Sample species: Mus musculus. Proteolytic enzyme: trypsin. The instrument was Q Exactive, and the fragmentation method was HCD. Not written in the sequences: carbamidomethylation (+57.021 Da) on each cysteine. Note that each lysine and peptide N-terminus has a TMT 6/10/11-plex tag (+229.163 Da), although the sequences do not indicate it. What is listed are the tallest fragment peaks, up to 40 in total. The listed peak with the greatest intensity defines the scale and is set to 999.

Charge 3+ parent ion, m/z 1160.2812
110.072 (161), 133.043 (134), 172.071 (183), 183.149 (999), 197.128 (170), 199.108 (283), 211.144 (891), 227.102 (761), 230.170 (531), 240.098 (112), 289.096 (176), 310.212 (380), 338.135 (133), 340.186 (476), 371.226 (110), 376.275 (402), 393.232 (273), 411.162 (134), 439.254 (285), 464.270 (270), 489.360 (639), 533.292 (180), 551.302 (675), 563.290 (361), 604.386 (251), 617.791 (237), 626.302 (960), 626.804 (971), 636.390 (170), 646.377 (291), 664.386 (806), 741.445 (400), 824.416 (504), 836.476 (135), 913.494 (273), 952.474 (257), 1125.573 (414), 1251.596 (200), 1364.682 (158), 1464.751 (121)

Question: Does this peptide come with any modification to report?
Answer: No reportable modification.

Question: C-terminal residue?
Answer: Residue: lysine (K).

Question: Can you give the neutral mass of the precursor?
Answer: It is 3477.822 Da, since (m/z − 1.00728) × 3 gives that value.

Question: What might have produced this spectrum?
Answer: YASICQQNGIVPIVEPEILPDGDHDLK, probability 0.99

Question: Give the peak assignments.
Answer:
110.072 imm H
133.043 imm C(cam)
172.071 internal NG
183.149 internal PI-CO
197.128 internal VP
199.108 internal EP-CO
211.144 internal PI
227.102 internal EP
230.170 tag ion
289.096 internal CQ
310.212 internal IVP
340.186 internal PEI
371.226 y4++
376.275 y1+
393.232 b1+
439.254 internal PIVE
464.270 b2+
489.360 y2+
533.292 b3-H2O+
551.302 b3+
563.290 y8++
604.386 y3+
636.390 a4+
646.377 b4-H2O+
664.386 b4+
741.445 y4+
824.416 b5+
913.494 y6+
952.474 b6+
1125.573 y8+
1251.596 b9+
1364.682 b10+

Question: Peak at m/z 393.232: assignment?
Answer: m/z 393.232 is identified as b1+, representing the first residue (Y), charge 1+.

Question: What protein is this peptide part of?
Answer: Fructose-bisphosphate aldolase C (Aldoc, P05063), residues 174 to 200 (not unique: other genes encoding it, 2).

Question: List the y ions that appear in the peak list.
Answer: y1, y2, y3, y4, y6 and y8.